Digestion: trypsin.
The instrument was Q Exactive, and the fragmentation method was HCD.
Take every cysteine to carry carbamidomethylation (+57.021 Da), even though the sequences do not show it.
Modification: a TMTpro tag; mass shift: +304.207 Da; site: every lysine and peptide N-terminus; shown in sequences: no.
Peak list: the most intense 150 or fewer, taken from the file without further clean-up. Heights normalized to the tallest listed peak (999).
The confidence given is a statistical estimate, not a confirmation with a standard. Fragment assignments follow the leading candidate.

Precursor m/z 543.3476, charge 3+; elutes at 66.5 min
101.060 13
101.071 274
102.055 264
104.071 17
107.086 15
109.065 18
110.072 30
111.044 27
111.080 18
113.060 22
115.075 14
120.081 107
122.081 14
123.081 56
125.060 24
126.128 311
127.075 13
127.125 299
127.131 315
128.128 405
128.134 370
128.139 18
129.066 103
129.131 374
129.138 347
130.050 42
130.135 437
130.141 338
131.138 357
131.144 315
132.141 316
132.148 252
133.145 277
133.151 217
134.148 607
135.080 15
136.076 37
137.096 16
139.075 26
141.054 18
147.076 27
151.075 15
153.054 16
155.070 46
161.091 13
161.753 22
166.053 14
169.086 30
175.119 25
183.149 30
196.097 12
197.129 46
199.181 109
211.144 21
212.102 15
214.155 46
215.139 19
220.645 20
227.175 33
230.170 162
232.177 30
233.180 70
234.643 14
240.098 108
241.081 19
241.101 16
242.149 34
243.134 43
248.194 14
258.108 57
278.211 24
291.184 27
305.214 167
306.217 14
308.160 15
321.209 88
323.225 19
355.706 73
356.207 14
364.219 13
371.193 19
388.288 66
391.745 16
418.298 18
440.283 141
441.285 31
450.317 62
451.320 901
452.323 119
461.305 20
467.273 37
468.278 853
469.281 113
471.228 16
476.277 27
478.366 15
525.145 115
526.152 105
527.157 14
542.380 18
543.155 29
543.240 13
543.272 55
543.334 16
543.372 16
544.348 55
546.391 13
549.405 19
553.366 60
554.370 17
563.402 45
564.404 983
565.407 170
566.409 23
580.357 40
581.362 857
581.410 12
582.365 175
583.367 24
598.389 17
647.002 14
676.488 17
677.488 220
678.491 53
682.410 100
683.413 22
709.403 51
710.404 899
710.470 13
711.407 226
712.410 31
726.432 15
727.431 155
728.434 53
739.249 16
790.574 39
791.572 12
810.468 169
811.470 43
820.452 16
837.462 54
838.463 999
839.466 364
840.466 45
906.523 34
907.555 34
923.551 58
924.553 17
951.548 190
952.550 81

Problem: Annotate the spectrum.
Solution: [(451.320, "y(1) +K"), (564.404, "y(2) +L"), (677.488, "y(3) +I"), (790.574, "y(4) +L"), (468.278, "b(1) +Y"), (581.362, "b(2) +L"), (710.404, "b(3) +E"), (838.463, "b(4) +Q"), (951.548, "b(5) +L"), (546.391, "y(2)-H2O"), (820.452, "b(4)-H2O"), (440.283, "a(1)"), (553.366, "a(2)"), (682.410, "a(3)"), (810.468, "a(4)"), (923.551, "a(5)"), (199.181, "int. LI-CO"), (214.155, "int. QL-CO"), (215.139, "int. LE-CO"), (227.175, "int. LI"), (240.098, "int. EQ-H2O"), (242.149, "int. QL"), (243.134, "int. LE"), (258.108, "int. EQ"), (371.193, "int. LEQ"), (101.071, "imm. Q"), (102.055, "imm. E"), (136.076, "imm. Y"), (305.214, "cleaved tag"), (126.128, "tag reporter"), (127.125, "tag reporter"), (127.131, "tag reporter"), (128.128, "tag reporter"), (128.134, "tag reporter"), (128.139, "tag reporter"), (129.131, "tag reporter"), (129.138, "tag reporter"), (130.135, "tag reporter"), (130.141, "tag reporter"), (131.138, "tag reporter"), (131.144, "tag reporter"), (132.141, "tag reporter"), (132.148, "tag reporter"), (133.145, "tag reporter"), (133.151, "tag reporter"), (134.148, "tag reporter"), (241.101, "int. EQ-H2O isotope"), (306.217, "cleaved tag isotope"), (441.285, "a(1) isotope"), (452.323, "y(1) isotope"), (469.281, "b(1) isotope"), (554.370, "a(2) isotope"), (565.407, "y(2) isotope"), (566.409, "y(2) 2nd isotope"), (582.365, "b(2) isotope"), (583.367, "b(2) 2nd isotope"), (678.491, "y(3) isotope"), (683.413, "a(3) isotope"), (711.407, "b(3) isotope"), (712.410, "b(3) 2nd isotope"), (791.572, "y(4) isotope"), (811.470, "a(4) isotope"), (839.466, "b(4) isotope"), (840.466, "b(4) 2nd isotope"), (924.553, "a(5) isotope"), (952.550, "b(5) isotope")]

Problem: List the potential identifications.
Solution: YLEQLILK (prob. 0.99)